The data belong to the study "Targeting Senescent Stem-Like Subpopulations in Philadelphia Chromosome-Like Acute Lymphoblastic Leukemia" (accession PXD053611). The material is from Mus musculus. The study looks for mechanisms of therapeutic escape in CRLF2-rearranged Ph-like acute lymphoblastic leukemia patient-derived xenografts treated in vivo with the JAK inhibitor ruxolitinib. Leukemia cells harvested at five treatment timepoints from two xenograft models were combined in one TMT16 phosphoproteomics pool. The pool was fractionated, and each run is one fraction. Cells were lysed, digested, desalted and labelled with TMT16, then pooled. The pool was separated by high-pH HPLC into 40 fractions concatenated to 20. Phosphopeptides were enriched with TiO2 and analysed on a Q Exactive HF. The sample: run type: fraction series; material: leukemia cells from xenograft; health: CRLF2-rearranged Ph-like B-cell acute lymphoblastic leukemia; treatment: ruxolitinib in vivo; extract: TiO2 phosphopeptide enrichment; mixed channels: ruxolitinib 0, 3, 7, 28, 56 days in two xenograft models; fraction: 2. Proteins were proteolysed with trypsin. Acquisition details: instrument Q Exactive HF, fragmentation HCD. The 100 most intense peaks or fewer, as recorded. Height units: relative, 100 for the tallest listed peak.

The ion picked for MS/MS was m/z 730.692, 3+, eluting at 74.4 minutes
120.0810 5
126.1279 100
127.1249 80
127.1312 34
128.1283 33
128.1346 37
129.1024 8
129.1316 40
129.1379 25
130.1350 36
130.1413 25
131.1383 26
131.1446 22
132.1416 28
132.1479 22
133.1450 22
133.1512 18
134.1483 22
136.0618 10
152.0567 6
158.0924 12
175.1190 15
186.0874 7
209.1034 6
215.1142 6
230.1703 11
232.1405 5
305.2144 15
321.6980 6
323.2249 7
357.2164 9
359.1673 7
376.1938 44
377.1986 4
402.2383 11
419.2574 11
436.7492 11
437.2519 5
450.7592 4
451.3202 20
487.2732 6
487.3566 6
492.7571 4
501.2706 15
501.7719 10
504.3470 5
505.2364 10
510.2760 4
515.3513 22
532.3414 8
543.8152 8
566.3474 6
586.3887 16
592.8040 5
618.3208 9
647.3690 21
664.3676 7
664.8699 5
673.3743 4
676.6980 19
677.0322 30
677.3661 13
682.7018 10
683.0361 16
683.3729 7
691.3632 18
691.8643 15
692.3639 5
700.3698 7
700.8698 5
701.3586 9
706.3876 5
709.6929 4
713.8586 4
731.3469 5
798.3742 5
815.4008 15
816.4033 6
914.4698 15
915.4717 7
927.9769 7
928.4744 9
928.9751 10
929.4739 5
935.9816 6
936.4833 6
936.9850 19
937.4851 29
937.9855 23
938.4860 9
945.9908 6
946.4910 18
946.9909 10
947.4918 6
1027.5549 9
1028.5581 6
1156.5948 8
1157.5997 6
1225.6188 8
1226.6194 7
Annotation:
175.12  y(1) +R
232.14  y(2) +G
376.19  y(4) +GS
505.24  y(5) +E
618.32  y(6) +L
419.26  b(1) +(tmtpro)-N
532.34  b(2) +I
647.37  b(3) +D
402.24  b(4)++ +R
158.09  y(1)-NH3
215.11  y(2)-NH3
359.17  y(4)-NH3
701.36  y(7)-CH4SO
815.40  y(8)-CH4SO
914.47  y(9)-CH4SO
1027.55  y(10)-CH4SO
1156.59  y(11)-CH4SO
436.75  b(5)-H3PO4++
501.27  b(6)-H3PO4++
664.37  b(9)-H3PO4++
504.35  a(2)
305.21  intact tag
126.13  tag reporter
127.12  tag reporter
127.13  tag reporter
128.13  tag reporter
128.13  tag reporter
129.13  tag reporter
129.14  tag reporter
130.14  tag reporter
130.14  tag reporter
131.14  tag reporter
131.14  tag reporter
132.14  tag reporter
132.15  tag reporter
133.15  tag reporter
133.15  tag reporter
134.15  tag reporter
377.20  y(4) iso1
437.25  b(5)-H3PO4++ iso1
501.77  b(6)-H3PO4++ iso1
664.87  b(9)-H3PO4++ iso1
816.40  y(8)-CH4SO iso1
915.47  y(9)-CH4SO iso1
1028.56  y(10)-CH4SO iso1
1157.60  y(11)-CH4SO iso1
Proposed sequence: (tmtpro)-NIDRS(ph)EIVNM(ox)LEGSGR
Reliability: 99%
Molecular formula: C80[13C]7H150N25[15N]2O34PS | Share of listed intensity explained: 63% | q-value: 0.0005 | Protein match: Ankyrin-1 (Ank1, Q02357) | Neutral mass: 2189.054 Da | Order taken from the database: S5-M10, G13-S14